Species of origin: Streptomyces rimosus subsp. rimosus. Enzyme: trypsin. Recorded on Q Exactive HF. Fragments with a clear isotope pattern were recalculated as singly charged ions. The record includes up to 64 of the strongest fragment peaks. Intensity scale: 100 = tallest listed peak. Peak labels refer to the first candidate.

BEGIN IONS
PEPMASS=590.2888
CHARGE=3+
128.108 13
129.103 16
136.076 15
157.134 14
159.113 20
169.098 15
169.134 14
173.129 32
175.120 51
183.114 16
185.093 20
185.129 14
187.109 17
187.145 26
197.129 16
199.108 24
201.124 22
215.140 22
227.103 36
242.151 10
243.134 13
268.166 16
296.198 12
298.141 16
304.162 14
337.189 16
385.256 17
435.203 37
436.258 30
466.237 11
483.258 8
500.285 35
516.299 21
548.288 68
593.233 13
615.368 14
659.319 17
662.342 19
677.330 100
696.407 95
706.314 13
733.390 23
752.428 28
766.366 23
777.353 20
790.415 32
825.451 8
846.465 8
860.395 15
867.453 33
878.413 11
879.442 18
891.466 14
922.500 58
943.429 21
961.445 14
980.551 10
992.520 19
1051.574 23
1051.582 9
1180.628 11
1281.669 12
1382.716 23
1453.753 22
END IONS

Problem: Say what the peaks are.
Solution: 175.120 [y_1], 185.093 [a_2], 304.162 [y_2], 435.203 [y_3], 548.288 [y_4], 593.233 [b_5], 659.319 [y_5-H2O], 677.330 [y_5], 706.314 [b_6], 777.353 [b_7], 790.415 [y_6], 860.395 [b_8-H2O], 891.466 [y_7], 961.445 [b_9-H2O], 992.520 [y_8]

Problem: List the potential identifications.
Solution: DPNEHLATTLELMER (99%)

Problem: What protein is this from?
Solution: Styrene monooxygenase StyA (styA1, A0ABY3YZ84), residues 241 to 255.

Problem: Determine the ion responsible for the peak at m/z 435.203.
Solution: The peak at m/z 435.203 belongs to y_3, i.e. the last 3 residues (MER), charge 1+.

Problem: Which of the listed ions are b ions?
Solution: b5, b6 and b7.